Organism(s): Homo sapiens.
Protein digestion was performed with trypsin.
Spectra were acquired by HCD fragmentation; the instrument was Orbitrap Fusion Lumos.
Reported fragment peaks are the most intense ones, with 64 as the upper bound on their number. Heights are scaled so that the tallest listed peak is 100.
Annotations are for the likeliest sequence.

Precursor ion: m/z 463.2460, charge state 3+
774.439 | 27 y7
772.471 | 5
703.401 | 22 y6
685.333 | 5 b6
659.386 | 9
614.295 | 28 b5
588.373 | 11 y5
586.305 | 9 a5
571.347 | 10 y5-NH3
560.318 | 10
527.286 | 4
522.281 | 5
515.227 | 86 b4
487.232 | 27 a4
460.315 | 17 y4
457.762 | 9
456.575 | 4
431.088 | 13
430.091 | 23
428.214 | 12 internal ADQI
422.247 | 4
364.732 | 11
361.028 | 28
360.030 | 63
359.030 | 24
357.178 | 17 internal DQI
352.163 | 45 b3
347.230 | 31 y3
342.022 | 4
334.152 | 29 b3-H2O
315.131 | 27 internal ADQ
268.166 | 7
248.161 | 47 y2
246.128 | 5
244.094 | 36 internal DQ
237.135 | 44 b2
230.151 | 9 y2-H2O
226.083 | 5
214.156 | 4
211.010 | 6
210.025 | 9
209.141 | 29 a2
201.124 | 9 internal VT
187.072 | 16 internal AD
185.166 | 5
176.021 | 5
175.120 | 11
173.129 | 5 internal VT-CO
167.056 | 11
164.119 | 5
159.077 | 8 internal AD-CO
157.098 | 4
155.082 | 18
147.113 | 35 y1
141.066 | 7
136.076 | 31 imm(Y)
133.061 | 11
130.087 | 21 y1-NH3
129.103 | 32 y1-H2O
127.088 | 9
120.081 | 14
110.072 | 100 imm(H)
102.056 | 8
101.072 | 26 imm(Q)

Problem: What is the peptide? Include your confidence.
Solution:
1) HVDYVADQIVTK (0.99)

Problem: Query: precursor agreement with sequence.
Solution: m/z calculated: 463.2454. Resulting error: +1.3 ppm.

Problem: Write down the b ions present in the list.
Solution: b2, b3, b4, b5 and b6.